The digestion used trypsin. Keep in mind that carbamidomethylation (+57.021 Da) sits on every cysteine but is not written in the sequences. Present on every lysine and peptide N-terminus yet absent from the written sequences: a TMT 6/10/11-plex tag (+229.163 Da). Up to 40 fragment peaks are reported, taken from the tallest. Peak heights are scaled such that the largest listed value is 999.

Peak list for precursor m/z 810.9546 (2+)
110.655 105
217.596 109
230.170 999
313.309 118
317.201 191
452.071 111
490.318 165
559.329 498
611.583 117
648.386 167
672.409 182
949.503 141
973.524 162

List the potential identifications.
SIEIWDSANK
Conf.: 0.99
Alternative assignments: nothing close

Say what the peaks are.
230.170 -> whole tag, 317.201 -> b1, 490.318 -> y2, 559.329 -> b3, 648.386 -> y4, 672.409 -> b4, 949.503 -> y6, 973.524 -> b6

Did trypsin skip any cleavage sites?
Count: 0.